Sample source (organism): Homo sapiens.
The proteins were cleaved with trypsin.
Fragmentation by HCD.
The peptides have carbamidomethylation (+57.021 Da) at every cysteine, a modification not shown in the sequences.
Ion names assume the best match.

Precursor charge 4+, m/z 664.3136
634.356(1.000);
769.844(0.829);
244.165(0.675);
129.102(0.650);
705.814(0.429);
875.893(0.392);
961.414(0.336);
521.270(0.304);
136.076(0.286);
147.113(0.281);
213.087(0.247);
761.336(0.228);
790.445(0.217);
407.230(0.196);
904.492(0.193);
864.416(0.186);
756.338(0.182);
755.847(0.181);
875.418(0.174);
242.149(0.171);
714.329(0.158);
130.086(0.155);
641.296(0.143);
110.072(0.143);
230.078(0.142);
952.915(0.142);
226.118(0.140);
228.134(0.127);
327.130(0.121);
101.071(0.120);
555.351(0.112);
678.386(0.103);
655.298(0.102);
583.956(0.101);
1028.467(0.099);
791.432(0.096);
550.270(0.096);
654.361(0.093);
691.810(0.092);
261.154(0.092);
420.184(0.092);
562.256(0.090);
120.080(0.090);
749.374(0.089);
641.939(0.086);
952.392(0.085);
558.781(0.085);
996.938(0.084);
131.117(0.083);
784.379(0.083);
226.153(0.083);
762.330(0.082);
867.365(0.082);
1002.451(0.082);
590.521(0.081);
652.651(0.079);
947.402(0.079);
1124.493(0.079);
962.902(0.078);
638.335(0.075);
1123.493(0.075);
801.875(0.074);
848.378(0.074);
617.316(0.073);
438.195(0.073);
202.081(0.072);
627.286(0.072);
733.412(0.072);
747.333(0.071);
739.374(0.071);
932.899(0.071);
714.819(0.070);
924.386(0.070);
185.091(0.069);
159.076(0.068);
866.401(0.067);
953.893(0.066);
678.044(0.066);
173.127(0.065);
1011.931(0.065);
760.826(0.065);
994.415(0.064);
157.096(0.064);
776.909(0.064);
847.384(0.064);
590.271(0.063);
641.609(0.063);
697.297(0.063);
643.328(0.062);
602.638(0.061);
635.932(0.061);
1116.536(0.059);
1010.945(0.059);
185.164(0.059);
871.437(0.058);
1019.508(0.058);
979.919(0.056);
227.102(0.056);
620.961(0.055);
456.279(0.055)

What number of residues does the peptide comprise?
22 residues in total.

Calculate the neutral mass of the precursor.
(m/z − 1.00728) × 4 = 2653.225 Da.

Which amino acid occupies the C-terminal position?
Lysine (K)

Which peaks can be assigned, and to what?
101.071: imm(Q), 129.102: y1-H2O, 130.086: y1-NH3, 136.076: imm(Y), 147.113: y1, 157.096: internal GV, 185.091: internal PD-CO, 202.081: a2, 213.087: internal PD, 226.118: internal QP, 226.153: y2-H2O, 228.134: internal LN, 230.078: b2, 244.165: y2, 327.130: internal PDN, 407.230: y3, 521.270: y4, 550.270: y10-NH3(2+), 558.781: y10(2+), 634.356: y5, 641.296: b10(2+), 697.297: b11-NH3(2+), 705.814: b11(2+), 733.412: y6, 760.826: b12-H2O(2+), 761.336: b12-NH3(2+), 769.844: b12(2+), 790.445: y7, 867.365: b14-NH3(2+), 875.893: b14(2+), 904.492: y8, 924.386: b15-NH3(2+), 932.899: b15(2+), 952.915: b16-NH3(2+), 961.414: b16(2+), 1002.451: b17-NH3(2+), 1010.945: b17(2+), 1019.508: y9, 1124.493: b19(2+)

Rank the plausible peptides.
1) NDVCRPGRYYEQPDNGVLNYPK (confidence 99%)